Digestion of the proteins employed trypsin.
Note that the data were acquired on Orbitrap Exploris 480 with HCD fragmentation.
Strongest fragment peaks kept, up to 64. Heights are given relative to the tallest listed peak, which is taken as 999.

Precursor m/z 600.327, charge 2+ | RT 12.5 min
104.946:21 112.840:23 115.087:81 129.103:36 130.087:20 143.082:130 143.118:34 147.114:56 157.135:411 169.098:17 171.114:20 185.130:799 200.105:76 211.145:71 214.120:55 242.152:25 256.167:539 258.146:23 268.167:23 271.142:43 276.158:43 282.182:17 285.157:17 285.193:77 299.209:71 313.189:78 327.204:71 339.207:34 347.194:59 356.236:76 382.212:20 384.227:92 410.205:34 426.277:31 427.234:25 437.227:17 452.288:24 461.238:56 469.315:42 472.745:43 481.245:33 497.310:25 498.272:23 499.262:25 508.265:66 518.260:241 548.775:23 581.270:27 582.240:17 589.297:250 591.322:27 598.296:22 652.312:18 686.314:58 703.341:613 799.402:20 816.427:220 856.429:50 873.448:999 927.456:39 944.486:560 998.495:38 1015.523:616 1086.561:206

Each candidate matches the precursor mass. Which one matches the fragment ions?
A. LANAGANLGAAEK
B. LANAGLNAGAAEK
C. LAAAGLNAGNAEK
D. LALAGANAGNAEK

Candidate C: LAAAGLNAGNAEK.

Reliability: 0.99
Peak identities: 115.087 is internal AA-28, 129.103 is y1-18, 130.087 is y1-17, 143.082 is internal AA, 143.118 is internal GL-28, 147.114 is y1, 157.135 is a2, 171.114 is internal GL, 185.130 is b2, 200.105 is internal AAG, 214.120 is internal AAA, 242.152 is internal AGL, 256.167 is b3, 258.146 is y2-18, 271.142 is internal AAAG, 276.158 is y2, 285.157 is internal GLN, 299.209 is a4, 313.189 is internal AAGL, 327.204 is b4, 347.194 is y3, 384.227 is b5, 437.227 is y9^2, 461.238 is y4, 469.315 is a6, 472.745 is y10^2, 497.310 is b6, 499.262 is y11-18^2, 508.265 is y11^2, 518.260 is y5, 589.297 is y6, 591.322 is precursor-18^2, 686.314 is y7-17, 703.341 is y7, 799.402 is y8-17, 816.427 is y8, 856.429 is y9-17, 873.448 is y9, 927.456 is y10-17, 944.486 is y10, 998.495 is y11-17, 1015.523 is y11, 1086.561 is y12